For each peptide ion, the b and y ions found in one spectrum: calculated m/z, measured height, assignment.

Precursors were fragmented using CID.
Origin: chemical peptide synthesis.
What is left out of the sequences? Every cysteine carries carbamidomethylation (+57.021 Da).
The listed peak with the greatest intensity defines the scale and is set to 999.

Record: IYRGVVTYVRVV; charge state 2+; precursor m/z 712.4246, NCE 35
217.15	6 y2
277.15	19 b2
373.26	38 y3
395.23	7 b7²⁺
418.26	5 y7²⁺
433.26	114 b3
467.79	26 y8²⁺
472.32	38 y4
476.77	19 b8²⁺
490.28	17 b4
496.30	10 y9²⁺
526.30	14 b9²⁺
574.35	102 y10²⁺
589.35	51 b5
604.35	999 b10²⁺
635.39	71 y5
653.89	164 b11²⁺
655.88	52 y11²⁺
688.41	102 b6
736.44	165 y6
789.46	88 b7
835.50	230 y7
934.57	66 y8
952.53	167 b8
991.59	529 y9
1051.59	124 b9
1147.69	5 y10
1310.76	1 y11

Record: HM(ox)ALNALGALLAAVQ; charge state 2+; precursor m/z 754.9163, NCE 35
246.14	26 y2
317.18	24 y3
356.14	7 b3
388.22	18 y4
469.22	6 b4
501.30	21 y5
504.77	11 b10²⁺
561.31	50 b11²⁺
583.27	25 b5
596.83	182 b12²⁺
614.39	25 y6
632.35	679 b13²⁺
654.30	48 b6
681.88	999 b14²⁺
742.45	25 y8
767.39	24 b7
824.41	16 b8
855.53	14 y9
895.45	54 b9
926.57	2 y10
1008.53	50 b10
1040.61	1 y11
1121.61	80 b11
1153.69	5 y12
1192.65	79 b12
1263.69	59 b13
1362.76	83 b14

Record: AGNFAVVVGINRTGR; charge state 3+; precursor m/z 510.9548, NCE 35
167.10	1 y3²⁺
175.12	6 y1
232.14	9 y2
243.11	69 b3
245.15	3 y4²⁺
302.17	11 y5²⁺
333.19	19 y3
358.71	49 y6²⁺
387.22	134 y7²⁺
390.18	169 b4
461.21	104 b5
489.29	9 y4
560.28	46 b6
571.34	999 y11²⁺
599.84	14 b12²⁺
603.33	4 y5
644.88	388 y12²⁺
650.36	38 b13²⁺
659.35	22 b7
678.87	2 b14²⁺
701.90	395 y13²⁺
716.42	1 y6
730.41	211 y14²⁺
758.42	24 b8
773.44	1 y7
815.44	11 b9
872.51	1 y8
928.53	3 b10
1042.57	1 b11

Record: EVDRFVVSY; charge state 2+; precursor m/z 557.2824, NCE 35
182.08	259 y1
229.12	14 b2
250.63	1 b4²⁺
269.11	999 y2
324.16	1 b5²⁺
344.15	4 b3
368.18	251 y3
373.70	6 b6²⁺
423.23	37 b7²⁺
466.75	317 b8²⁺
467.25	317 y4
492.76	5 y8²⁺
500.25	23 b4
614.32	23 y5
647.31	28 b5
746.38	371 b6
770.42	11 y6
845.45	960 b7
885.45	72 y7
932.48	259 b8

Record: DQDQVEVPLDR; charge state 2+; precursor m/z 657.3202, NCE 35
244.09	40 b2
290.15	10 y2
300.18	1 y5²⁺
359.12	31 b3
364.70	1 y6²⁺
403.23	8 y3
414.23	4 y7²⁺
478.26	4 y8²⁺
487.18	80 b4
500.28	999 y4
535.78	17 y9²⁺
586.25	222 b5
599.35	243 y5
715.29	124 b6
728.39	380 y6
814.36	562 b7
827.46	174 y7
911.41	5 b8
955.52	47 y8
1024.49	16 b9
1070.55	84 y9
1139.52	13 b10
1198.61	1 y10

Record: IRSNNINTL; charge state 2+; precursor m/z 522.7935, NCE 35
233.15	259 y2
236.14	1 b4²⁺
270.19	120 b2
293.16	1 b5²⁺
347.19	218 y3
357.22	12 b3
406.72	67 b7²⁺
457.25	999 b8²⁺
460.28	47 y4
466.25	49 y8²⁺
471.27	26 b4
574.32	9 y5
585.31	117 b5
688.36	5 y6
698.39	641 b6
775.39	155 y7
812.44	506 b7
913.48	90 b8
931.50	10 y8

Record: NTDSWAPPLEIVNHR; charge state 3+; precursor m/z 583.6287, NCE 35
175.12	2 y1
216.10	102 b2
263.15	2 y4²⁺
312.18	4 y2
319.69	11 y5²⁺
331.12	18 b3
384.21	12 y6²⁺
418.16	51 b4
426.22	23 y3
440.75	2 y7²⁺
489.28	9 y8²⁺
525.29	29 y4
537.81	353 y9²⁺
573.32	327 y10²⁺
604.24	31 b5
638.37	16 y5
666.36	342 y11²⁺
675.27	36 b6
709.88	430 y12²⁺
767.39	999 y13²⁺
767.42	999 y6
772.33	1 b7
817.92	18 y14²⁺
869.38	1 b8
880.50	4 y7
977.55	9 y8
982.46	1 b9
1074.61	12 y9
1111.51	1 b10
1145.64	1 y10
1224.59	1 b11
1323.66	1 b12

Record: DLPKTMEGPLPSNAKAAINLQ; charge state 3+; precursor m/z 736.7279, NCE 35
229.12	15 b2
260.16	20 y2
278.16	2 b5²⁺
326.17	8 b3
374.20	18 y3
379.23	9 y7²⁺
408.20	5 b7²⁺
454.27	14 b4
485.24	65 b9²⁺
487.29	68 y4
515.29	13 y10²⁺
541.78	101 b10²⁺
555.31	217 b5
558.32	12 y5
563.81	131 y11²⁺
590.31	80 b11²⁺
620.36	59 y12²⁺
629.36	54 y6
686.35	85 b6
690.85	74 b13²⁺
697.39	39 y14²⁺
726.36	86 b14²⁺
757.46	44 y7
761.91	29 y15²⁺
790.41	47 b15²⁺
815.40	57 b7
825.93	49 b16²⁺
827.44	24 y16²⁺
828.49	50 y8
861.45	567 b17²⁺
872.42	42 b8
877.96	25 y17²⁺
917.99	461 b18²⁺
942.01	14 y18²⁺
942.54	27 y9
969.47	27 b9
975.01	589 b19²⁺
990.53	98 y19²⁺
1029.57	36 y10
1031.55	999 b20²⁺
1047.07	8 y20²⁺
1082.56	214 b10
1126.62	48 y11
1179.61	5 b11
1239.71	5 y12
1266.64	2 b12
1336.76	1 y13
1380.68	1 b13
1393.78	2 y14
1579.81	1 b15

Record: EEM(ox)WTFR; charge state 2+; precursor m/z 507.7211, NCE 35
175.12	148 y1
259.09	23 b2
322.19	736 y2
378.68	285 y5²⁺
406.13	21 b3
423.24	999 y3
443.20	12 y6²⁺
592.21	16 b4
609.31	735 y4
693.25	12 b5
756.35	106 y5
840.32	5 b6
885.39	2 y6